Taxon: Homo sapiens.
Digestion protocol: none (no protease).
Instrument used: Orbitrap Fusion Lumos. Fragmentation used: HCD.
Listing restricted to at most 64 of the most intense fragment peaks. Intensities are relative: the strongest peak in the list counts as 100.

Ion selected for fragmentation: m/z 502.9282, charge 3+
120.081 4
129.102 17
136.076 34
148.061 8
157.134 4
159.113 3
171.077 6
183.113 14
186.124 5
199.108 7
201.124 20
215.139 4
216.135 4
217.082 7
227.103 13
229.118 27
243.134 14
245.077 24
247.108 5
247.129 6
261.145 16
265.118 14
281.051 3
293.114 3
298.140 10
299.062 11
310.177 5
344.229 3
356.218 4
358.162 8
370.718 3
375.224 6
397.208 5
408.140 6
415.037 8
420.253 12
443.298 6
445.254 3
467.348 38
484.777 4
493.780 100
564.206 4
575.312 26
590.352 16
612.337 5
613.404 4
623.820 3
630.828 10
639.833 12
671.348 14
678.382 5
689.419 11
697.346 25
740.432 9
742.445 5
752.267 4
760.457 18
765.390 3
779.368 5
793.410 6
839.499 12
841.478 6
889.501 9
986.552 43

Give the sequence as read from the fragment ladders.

The precursor sits at m/z 502.9282 with charge 3+, so the neutral mass is 1505.763 Da.

Start at 19.018 (water plus a proton) and follow the y series from the C-terminus:
y1 148.061: +129.043 = E
y2 247.129: +99.068 = V
y3 375.224: +128.095 = K
y5 590.352: +215.128 = a gap consistent with K + S
y6 689.419: +99.067 = V
y7 760.457: +71.038 = A
y8 889.501: +129.044 = E
y9 986.552: +97.051 = P
The last y ion falls 520.22 short of MH+, which corresponds to a stretch that the mass alone does not identify

Start at 1.007 (a proton) and follow the b series from the N-terminus:
b2 229.118: +228.111 = a gap consistent with D + L/I, or E + V, or M + P
b3 358.162: +129.044 = E

The complement of y 986.552 lies 163.06 from b 358.162: Y

Sequence with mass gaps: (228.111 Da)EYPEAV(215.128 Da)KVE.

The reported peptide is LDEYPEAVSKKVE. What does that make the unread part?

- LD: calculated 228.111, observed 228.111
- SK: calculated 215.127, observed 215.128
Peptide mass: 1505.761 Da (calculated).

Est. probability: 0.99
Ion assignments:
* 136.076 = Imm-Y
* 148.061 = y1
* 199.108 = internal PE-CO
* 201.124 = a2
* 216.135 = internal SK
* 217.082 = internal DE-CO
* 227.103 = internal PE
* 229.118 = b2
* 245.077 = internal DE
* 247.129 = y2
* 265.118 = internal EY-CO
* 293.114 = internal EY
* 298.140 = internal PEA
* 344.229 = internal SKK
* 358.162 = b3
* 375.224 = y3
* 397.208 = internal PEAV
* 408.140 = internal DEY
* 443.298 = internal VSKK
* 445.254 = y8++
* 484.777 = y9-H2O++
* 493.780 = y9++
* 575.312 = y10++
* 590.352 = y5
* 612.337 = internal PEAVSK
* 630.828 = b11++
* 639.833 = y11++
* 689.419 = y6
* 697.346 = y12++
* 742.445 = y7-H2O
* 760.457 = y7
* 889.501 = y8
* 986.552 = y9